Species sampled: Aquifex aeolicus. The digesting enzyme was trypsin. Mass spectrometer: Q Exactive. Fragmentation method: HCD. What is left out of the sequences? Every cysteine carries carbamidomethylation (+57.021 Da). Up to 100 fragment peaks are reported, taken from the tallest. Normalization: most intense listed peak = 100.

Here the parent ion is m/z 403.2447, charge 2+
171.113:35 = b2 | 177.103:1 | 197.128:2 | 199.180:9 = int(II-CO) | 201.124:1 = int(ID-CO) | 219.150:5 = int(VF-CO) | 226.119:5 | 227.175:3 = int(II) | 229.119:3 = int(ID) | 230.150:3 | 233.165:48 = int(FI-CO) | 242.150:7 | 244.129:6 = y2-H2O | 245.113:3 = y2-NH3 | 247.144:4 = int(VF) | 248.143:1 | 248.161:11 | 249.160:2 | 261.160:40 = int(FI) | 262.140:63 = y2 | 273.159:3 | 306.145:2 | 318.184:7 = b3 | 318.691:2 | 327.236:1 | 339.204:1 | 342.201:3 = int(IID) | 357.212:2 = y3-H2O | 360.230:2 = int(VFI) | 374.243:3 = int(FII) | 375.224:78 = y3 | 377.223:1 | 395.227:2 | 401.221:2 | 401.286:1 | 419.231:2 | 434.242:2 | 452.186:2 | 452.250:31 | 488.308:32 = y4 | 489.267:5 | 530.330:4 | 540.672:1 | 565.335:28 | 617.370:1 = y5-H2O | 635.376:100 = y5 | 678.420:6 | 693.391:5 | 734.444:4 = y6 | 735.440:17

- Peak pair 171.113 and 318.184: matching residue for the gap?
  The gap is 147.071, which matches phenylalanine (F), residue mass 147.068.

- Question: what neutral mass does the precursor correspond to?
  It comes to 804.475 Da, via (m/z − 1.00728) × 2.

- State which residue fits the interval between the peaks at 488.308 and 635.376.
  The difference is 147.068, which corresponds to phenylalanine (F), residue mass 147.068.

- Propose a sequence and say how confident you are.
  AVFIIDK
How sure: 99%
Probably co-isolated: AGLIGFTK (2+), giving b3 242.150 | y2 248.161 | y3 395.227 | y4 452.250 | y5 565.335 | y6 678.420 | y7 735.440